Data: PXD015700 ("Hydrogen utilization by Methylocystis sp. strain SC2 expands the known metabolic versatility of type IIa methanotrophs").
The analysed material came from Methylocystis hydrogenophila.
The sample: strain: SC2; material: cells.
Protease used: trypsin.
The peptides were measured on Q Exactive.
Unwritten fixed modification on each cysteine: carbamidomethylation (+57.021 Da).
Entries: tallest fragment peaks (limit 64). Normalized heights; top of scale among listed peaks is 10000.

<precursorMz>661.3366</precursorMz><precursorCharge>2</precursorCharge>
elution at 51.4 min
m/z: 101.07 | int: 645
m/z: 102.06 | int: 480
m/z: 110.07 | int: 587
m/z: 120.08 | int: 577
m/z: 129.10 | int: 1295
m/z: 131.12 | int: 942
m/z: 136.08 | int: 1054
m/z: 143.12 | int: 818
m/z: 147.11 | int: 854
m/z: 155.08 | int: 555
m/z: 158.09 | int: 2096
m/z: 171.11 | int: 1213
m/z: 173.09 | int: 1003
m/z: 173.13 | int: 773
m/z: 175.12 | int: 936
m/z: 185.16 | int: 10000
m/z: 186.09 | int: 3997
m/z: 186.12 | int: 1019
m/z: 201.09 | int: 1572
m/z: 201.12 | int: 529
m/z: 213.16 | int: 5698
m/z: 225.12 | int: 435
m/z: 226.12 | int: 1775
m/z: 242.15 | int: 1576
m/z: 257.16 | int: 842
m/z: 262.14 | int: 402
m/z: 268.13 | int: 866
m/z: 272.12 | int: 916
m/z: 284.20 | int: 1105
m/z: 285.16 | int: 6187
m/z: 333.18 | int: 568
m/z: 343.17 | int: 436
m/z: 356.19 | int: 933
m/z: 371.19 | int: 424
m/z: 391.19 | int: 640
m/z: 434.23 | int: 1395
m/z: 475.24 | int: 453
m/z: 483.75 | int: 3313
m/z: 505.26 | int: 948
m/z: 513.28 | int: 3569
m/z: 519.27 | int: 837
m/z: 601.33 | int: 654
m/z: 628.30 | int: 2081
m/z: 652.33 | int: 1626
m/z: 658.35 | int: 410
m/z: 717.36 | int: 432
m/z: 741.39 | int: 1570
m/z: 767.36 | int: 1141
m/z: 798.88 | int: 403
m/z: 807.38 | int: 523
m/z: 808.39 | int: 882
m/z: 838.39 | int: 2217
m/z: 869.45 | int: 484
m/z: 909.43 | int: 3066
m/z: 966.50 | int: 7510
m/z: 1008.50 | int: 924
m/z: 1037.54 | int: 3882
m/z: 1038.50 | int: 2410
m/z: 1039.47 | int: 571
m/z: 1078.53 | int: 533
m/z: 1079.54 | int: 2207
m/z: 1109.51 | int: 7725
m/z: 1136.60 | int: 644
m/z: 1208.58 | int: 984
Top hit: IVAEAADFATADK (very high)
Mods: none | Precursor mass error: +1.9 ppm | Matched intensity: 39% | Bonds covered: 12 of 12 | From protein: Pyruvate dehydrogenase E1 component subunit alpha (pdhA, A0A3G8M3V7)
Marked peaks:
- 147.11: y1
- 262.14: y2
- 333.18: y3
- 434.23: y4
- 505.26: y5
- 652.33: y6
- 767.36: y7
- 838.39: y8
- 909.43: y9
- 1109.51: y11
- 1208.58: y12
- 213.16: b2
- 284.20: b3
- 129.10: y1-H2O
- 185.16: a2
- 272.12: int AEA
- 371.19: int VAEA
- 391.19: int FATA
- 102.06: imm(E)
- 120.08: imm(F)